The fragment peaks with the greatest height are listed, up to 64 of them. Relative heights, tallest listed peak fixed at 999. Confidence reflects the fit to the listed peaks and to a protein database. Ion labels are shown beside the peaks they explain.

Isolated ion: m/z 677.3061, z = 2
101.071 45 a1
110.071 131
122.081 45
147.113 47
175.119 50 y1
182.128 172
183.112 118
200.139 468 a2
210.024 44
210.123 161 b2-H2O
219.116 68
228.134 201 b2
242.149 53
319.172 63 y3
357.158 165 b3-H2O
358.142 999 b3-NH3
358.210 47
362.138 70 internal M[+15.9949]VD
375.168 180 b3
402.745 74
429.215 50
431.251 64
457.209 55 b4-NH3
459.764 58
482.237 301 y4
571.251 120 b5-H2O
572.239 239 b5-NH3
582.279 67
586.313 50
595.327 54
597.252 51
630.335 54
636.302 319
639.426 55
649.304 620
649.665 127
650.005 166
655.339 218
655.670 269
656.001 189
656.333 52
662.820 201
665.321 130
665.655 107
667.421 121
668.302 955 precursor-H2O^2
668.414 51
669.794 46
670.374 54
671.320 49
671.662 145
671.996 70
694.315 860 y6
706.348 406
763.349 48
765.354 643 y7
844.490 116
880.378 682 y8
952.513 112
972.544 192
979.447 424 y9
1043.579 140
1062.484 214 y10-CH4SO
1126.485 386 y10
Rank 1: QVM[+15.9949]VDAPDYSGR
Estimated probability: 99%
Mods: oxidation on M3 | Monoisotopic mass: 1352.6031 Da | Share of listed intensity explained: 58% | Protein: ATP-dependent zinc metalloprotease FtsH 2 (ftsH2, Q55700) | Species: Synechocystis sp. | Order not shown by the fragments: Q1-V2, P7-D8, S10-G11

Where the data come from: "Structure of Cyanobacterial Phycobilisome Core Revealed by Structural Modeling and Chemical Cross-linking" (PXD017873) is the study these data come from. The sample originates from Synechocystis sp. PCC 6803 substr. GT-S. Experimental condition: treatment: BS3 chemical cross-linking. Proteins were subjected to digestion with trypsin. Which instrument? Q Exactive HF.